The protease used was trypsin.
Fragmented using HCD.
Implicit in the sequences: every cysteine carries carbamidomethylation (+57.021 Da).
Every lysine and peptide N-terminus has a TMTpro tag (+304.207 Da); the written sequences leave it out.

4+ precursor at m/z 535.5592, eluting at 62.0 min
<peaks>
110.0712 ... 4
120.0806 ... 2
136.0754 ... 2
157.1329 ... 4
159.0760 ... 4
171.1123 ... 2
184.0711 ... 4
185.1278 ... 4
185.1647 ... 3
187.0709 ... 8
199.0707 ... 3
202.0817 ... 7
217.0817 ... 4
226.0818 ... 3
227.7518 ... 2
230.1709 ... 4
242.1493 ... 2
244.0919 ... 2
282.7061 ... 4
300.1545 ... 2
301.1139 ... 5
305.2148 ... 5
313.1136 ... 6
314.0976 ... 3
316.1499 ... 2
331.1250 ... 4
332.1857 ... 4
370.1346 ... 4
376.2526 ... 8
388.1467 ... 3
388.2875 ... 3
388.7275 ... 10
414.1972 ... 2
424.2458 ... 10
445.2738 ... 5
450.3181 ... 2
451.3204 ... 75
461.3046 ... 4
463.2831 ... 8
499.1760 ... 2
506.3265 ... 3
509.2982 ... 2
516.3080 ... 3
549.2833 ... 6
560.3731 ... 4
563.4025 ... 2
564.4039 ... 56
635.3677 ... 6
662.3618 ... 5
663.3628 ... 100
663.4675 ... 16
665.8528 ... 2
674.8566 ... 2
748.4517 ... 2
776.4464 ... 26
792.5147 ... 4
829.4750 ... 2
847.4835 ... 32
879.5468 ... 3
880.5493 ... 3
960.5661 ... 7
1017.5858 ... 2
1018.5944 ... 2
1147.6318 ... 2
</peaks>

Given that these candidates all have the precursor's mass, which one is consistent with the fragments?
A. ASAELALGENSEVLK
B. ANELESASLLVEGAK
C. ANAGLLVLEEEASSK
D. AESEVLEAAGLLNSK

A, ASAELALGENSEVLK. Matched b and y ions: 13 for A, 2 for B, 2 for C and 2 for D.

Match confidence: secure, 99%
Marked peaks: internal LA-CO at 157.13, internal SA at 159.08, internal LG at 171.11, internal NS-H2O at 184.07, internal LA at 185.13, internal GE at 187.07, internal SE-H2O at 199.07, internal NS at 202.08, internal SE at 217.08, internal EN-H2O at 226.08, internal ALG at 242.15, internal EN at 244.09, y2++ at 282.71, internal LGE at 300.15, internal GEN at 301.11, tag ion at 305.21, internal ENS-H2O at 313.11, internal SEV at 316.15, internal ENS at 331.13, b1 at 376.25, internal GENS at 388.15, internal LGEN at 414.20, b2-H2O at 445.27, y1 at 451.32, b2 at 463.28, a3 at 506.33, b3-H2O at 516.31, y2 at 564.40, a4 at 635.37, b4 at 663.36, y3 at 663.47, a5 at 748.45, b5 at 776.45, y4 at 792.51, b6-H2O at 829.48, b6 at 847.48, y5 at 879.55, y5 isotope at 880.55, b7 at 960.57, b8 at 1017.59, b8 isotope at 1018.59